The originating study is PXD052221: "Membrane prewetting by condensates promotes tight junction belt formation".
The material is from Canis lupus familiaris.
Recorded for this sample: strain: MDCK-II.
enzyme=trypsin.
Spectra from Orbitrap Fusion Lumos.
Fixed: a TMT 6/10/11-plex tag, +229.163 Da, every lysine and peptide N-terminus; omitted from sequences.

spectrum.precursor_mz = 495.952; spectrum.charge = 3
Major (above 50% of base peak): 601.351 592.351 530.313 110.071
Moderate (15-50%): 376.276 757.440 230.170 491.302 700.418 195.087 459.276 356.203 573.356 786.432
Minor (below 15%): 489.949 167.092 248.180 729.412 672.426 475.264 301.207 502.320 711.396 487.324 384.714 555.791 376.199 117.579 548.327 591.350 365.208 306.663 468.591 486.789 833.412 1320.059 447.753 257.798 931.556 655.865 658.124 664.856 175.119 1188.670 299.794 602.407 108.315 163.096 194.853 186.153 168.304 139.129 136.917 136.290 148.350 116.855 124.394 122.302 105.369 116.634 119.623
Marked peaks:
ion	m/z
y1 +K	376.276
y2 +D	491.302
y3 +T	592.351
y4 +H	729.412
y4 2+	365.208
y5 +G	786.432
b1 +A	301.207
b3 +GT	459.276
b4 +A	530.313
b5 +A	601.351
b6 +V	700.418
b7 +G	757.440
b8 2+ +H	447.753
b10 2+ +TD	555.791
y4-H2O	711.396
y4-H2O 2+	356.203
y5-H2O 2+	384.714
a4	502.320
a5	573.356
a6	672.426
precursor-H2O 3+	489.949
internal GH-CO	167.092
internal GH	195.087
imm. H	110.071
intact tag	230.170
Candidates, best first:
- AGTAAVGHTDK	0.99
Formula: C58[13C]8H110N16[15N]2O20; Theoretical neutral mass: 1484.8353 Da; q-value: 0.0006; Neutral mass: 1484.834 Da; Peptide ends: one end was not made by the enzyme